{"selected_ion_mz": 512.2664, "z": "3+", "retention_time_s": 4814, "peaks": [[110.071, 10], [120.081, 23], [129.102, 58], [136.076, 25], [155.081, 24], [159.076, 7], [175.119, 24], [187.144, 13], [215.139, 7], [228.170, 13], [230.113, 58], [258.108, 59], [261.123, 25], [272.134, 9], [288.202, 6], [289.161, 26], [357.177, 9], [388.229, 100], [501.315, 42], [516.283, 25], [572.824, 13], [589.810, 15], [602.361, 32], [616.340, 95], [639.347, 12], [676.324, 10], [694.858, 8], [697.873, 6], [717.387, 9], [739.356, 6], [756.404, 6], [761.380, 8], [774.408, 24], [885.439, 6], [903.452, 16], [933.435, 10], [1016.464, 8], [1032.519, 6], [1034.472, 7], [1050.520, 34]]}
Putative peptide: (cam)-AEVKFEGDTLVNR
Certainty: low
Alternative assignments: AE(cam)VKFEGDTLVNR [very low]
Fragment annotation for the first candidate:
120.081	Imm-F
175.119	y1
187.144	internal TL-CO
215.139	internal TL
228.170	internal VK
230.113	a2
258.108	b2
272.134	y2-NH3
289.161	y2
357.177	b3
388.229	y3
501.315	y4
589.810	y10++
602.361	y5
639.347	y11++
694.858	y12-H2O++
717.387	y6
756.404	y7-H2O
761.380	b6
774.408	y7
885.439	y8-H2O
903.452	y8
933.435	b8
1016.464	b9-H2O
1034.472	b9
1050.520	y9

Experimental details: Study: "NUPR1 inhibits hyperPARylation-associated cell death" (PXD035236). The sample under study is from Homo sapiens. The sample: strain: MiaPaCa-2; material: cell lysate immunoprecipitate; genotype: GFP-NUPR1 overexpression; treatment: control (complete DMEM); time: 24 h; extract: anti-GFP immunoprecipitation (GFP-Trap). Digestion protease: trypsin. Spectra were acquired by HCD fragmentation; the instrument was Q Exactive Plus.